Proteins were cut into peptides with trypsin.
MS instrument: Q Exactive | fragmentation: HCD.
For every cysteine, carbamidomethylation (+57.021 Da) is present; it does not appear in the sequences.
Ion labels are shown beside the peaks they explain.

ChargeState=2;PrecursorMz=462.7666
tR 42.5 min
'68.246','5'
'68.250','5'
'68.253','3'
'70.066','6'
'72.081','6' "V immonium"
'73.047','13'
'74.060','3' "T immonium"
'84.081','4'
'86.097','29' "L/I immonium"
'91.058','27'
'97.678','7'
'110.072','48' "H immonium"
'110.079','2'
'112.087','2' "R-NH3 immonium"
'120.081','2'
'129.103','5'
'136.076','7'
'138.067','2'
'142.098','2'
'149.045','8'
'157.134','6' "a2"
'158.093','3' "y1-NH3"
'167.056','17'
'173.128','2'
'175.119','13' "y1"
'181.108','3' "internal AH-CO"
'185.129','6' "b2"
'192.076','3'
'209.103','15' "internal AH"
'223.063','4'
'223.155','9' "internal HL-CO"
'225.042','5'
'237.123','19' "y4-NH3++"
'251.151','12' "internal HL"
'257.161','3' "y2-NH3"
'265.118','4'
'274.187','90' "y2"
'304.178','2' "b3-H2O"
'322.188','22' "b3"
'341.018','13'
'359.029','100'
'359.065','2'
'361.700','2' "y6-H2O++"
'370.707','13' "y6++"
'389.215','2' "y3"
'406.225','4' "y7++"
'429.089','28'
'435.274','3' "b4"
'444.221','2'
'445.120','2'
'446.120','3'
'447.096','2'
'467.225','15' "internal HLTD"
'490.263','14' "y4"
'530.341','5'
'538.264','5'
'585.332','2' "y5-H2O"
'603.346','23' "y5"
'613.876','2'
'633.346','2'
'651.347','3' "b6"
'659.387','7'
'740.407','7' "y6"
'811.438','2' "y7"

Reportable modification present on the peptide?
No reportable modification.

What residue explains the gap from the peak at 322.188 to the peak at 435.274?
Difference 113.086, in line with leucine or isoleucine (L/I) (residue mass 113.084).

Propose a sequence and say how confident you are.
1. IAHLTDVR	0.99

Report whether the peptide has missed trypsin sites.
No.